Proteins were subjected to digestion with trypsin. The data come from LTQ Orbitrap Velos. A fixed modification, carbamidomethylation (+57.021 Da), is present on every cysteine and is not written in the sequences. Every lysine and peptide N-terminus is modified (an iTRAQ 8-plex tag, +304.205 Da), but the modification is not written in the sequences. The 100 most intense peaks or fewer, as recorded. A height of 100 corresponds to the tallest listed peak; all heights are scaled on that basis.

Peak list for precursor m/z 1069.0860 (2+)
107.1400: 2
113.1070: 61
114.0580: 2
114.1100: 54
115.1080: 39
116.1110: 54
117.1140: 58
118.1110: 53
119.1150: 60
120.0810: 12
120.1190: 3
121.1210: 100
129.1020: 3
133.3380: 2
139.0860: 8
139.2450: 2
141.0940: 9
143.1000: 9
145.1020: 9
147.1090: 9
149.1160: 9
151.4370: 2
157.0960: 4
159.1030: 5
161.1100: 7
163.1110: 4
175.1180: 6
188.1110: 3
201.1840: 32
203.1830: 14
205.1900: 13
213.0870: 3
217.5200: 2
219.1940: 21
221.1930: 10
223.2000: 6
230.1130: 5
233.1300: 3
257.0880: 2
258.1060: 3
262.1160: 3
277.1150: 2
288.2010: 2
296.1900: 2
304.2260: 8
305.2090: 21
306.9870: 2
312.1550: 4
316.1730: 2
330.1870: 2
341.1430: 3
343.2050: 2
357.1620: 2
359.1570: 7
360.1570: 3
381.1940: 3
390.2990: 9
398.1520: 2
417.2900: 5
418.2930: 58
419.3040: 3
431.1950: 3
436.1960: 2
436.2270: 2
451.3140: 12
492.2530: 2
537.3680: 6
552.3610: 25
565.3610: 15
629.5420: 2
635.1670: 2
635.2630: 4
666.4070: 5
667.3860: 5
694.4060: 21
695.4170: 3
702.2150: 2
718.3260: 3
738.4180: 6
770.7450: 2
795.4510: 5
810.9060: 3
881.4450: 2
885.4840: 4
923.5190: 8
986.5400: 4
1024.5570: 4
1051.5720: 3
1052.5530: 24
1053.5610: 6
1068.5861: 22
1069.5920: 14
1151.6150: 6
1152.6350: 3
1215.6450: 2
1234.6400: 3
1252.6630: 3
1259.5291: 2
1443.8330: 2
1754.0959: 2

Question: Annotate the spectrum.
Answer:
451.31 → y1 +K
552.36 → y2 +T
667.39 → y3 +D
738.42 → y4 +A
885.48 → y5 +F
986.54 → y6 +T
418.29 → b1 +I
565.36 → b2 +F
694.41 → b3 +E
795.45 → b4 +T
923.52 → b5 +Q
1052.55 → b6 +E
1151.62 → b7 +V
1252.66 → b8 +T
1234.64 → b8-H2O
390.30 → a1
537.37 → a2
666.41 → a3
1024.56 → a6
305.21 → intact tag
113.11 → reporter ion
114.11 → reporter ion
115.11 → reporter ion
116.11 → reporter ion
117.11 → reporter ion
118.11 → reporter ion
119.12 → reporter ion
120.12 → reporter ion
121.12 → reporter ion
1053.56 → b6 iso1

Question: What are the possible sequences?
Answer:
1. IFETQEVTFADTK (99%)

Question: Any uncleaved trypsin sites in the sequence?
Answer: Count: 0.